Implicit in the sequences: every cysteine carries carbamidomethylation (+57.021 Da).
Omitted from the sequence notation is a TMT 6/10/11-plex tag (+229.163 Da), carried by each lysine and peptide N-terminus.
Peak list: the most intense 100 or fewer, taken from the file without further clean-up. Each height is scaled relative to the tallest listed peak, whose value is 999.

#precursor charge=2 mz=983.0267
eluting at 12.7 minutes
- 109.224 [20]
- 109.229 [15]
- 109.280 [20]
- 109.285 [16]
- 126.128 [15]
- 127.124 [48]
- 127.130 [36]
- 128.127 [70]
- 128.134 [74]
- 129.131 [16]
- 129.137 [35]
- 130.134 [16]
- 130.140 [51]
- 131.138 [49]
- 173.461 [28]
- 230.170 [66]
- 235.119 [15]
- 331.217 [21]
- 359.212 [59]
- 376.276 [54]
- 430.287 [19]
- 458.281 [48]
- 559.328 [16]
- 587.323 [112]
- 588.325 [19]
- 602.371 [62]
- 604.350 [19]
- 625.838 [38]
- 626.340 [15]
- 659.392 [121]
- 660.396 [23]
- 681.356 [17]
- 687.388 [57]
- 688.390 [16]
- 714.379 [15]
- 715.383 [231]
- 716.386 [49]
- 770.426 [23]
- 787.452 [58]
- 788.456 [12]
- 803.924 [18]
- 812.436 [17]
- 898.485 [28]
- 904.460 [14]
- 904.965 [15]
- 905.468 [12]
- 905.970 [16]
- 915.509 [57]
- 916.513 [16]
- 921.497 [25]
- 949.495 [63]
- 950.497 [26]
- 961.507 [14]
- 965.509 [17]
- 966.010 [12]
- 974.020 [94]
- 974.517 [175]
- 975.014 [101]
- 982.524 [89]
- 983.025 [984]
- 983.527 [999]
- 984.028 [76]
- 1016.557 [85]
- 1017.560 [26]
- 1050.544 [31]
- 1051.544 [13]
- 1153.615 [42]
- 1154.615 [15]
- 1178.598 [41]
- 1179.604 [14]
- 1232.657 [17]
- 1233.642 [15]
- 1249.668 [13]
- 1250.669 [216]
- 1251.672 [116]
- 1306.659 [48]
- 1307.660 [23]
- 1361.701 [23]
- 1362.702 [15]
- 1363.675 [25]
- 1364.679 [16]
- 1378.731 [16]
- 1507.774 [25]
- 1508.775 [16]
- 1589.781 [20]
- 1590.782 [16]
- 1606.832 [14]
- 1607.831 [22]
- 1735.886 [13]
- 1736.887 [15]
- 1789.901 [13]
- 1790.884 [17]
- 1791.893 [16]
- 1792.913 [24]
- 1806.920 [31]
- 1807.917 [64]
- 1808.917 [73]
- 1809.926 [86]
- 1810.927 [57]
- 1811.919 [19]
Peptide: EVEQPHTQQGPEK (firm)
PTMs: only the fixed ones
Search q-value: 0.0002
Order taken from the database: P11-E12
Peak annotations: 376.276 y(1), 602.371 y(3), 659.392 y(4), 787.452 y(5), 915.509 y(6), 1016.557 y(7), 1153.615 y(8), 1250.669 y(9), 625.838 y(9)^2+, 1378.731 y(10), 1507.774 y(11), 1606.832 y(12), 803.924 y(12)^2+, 359.212 b(1), 458.281 b(2), 587.323 b(3), 715.383 b(4), 812.436 b(5), 949.495 b(6), 1050.544 b(7), 1178.598 b(8), 1306.659 b(9), 1363.675 b(10), 1589.781 b(12), 770.426 y(5)-NH3, 898.485 y(6)-NH3, 1232.657 y(9)-H2O, 1233.642 y(9)-NH3, 1361.701 y(10)-NH3, 681.356 y(10)-NH3^2+, 331.217 a(1), 430.287 a(2), 559.328 a(3), 687.388 a(4), 921.497 a(6), 974.020 parent-H2O^2+, 974.517 parent-NH3^2+, 983.025 parent^2+, 235.119 internal PH, 230.170 tag ion, 126.128 reporter, 127.124 reporter, 127.130 reporter, 128.127 reporter, 128.134 reporter, 129.131 reporter, 129.137 reporter, 130.134 reporter, 130.140 reporter, 131.138 reporter, 588.325 b(3) isotope, 626.340 y(9)^2+ isotope, 660.396 y(4) isotope, 688.390 a(4) isotope, 716.386 b(4) isotope, 788.456 y(5) isotope, 916.513 y(6) isotope, 950.497 b(6) isotope, 975.014 parent-NH3^2+ isotope, 983.527 parent^2+ isotope, 984.028 parent^2+ 2nd isotope, 1017.560 y(7) isotope, 1051.544 b(7) isotope, 1154.615 y(8) isotope, 1179.604 b(8) isotope, 1251.672 y(9) isotope, 1307.660 b(9) isotope, 1362.702 y(10)-NH3 isotope, 1364.679 b(10) isotope, 1508.775 y(11) isotope, 1590.782 b(12) isotope, 1607.831 y(12) isotope

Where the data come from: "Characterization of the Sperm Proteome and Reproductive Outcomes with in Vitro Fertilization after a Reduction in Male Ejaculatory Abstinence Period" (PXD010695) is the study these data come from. The sample material stems from Homo sapiens. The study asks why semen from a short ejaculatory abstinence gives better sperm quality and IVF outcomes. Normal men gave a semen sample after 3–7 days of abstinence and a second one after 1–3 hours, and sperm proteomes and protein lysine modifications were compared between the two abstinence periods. Sample details: material: sperm from semen; clinical group: normal. For digestion, trypsin was used. Instrument: Orbitrap Fusion; fragmentation: HCD.